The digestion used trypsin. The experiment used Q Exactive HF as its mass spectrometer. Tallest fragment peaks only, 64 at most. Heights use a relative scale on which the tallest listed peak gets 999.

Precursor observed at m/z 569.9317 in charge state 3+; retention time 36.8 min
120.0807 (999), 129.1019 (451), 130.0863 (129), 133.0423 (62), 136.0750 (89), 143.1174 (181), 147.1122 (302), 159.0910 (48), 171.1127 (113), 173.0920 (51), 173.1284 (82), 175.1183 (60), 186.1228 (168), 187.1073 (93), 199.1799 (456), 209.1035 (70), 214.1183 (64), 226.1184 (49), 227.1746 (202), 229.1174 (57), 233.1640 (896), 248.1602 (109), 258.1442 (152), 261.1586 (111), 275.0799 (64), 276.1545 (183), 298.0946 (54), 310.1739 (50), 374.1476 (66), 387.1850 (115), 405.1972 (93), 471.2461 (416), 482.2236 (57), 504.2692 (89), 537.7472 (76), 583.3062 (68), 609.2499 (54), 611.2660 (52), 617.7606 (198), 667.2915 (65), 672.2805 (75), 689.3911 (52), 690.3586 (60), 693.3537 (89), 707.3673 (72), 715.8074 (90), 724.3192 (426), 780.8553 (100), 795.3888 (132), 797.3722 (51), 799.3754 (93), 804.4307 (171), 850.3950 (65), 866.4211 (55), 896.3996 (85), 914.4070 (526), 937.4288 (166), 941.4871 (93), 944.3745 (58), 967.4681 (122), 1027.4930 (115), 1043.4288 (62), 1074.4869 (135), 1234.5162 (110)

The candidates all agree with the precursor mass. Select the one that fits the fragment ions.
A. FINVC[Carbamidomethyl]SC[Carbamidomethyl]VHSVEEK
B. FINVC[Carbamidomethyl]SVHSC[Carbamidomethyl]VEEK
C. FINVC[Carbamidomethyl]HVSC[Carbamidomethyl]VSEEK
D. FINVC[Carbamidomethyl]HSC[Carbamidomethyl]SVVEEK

D, FINVC[Carbamidomethyl]HSC[Carbamidomethyl]SVVEEK.

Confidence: 0.99
Peak labels: 120.08 = imm(F), 129.10 = y1-H2O, 130.09 = y1-NH3, 133.04 = imm(C(cam)), 147.11 = y1, 186.12 = internal NV-CO, 187.11 = internal SV, 214.12 = internal NV, 229.12 = internal VE, 233.16 = a2, 258.14 = y2-H2O, 261.16 = b2, 276.15 = y2, 298.09 = internal C[Carbamidomethyl]H, 374.15 = internal NVC[Carbamidomethyl], 387.19 = y3-H2O, 405.20 = y3, 504.27 = y4, 537.75 = y9²⁺, 609.25 = y10-NH3²⁺, 617.76 = y10²⁺, 667.29 = y11²⁺, 690.36 = y6, 715.81 = y12-NH3²⁺, 724.32 = y12²⁺, 780.86 = y13²⁺, 850.40 = y7, 937.43 = y8, 1074.49 = y9, 1234.52 = y10
Probably mixed in: LLDTDTATYK (2+), giving 227.17 = b2, 310.17 = y2, 583.31 = y5, 799.38 = y7, 914.41 = y8, 1027.49 = y9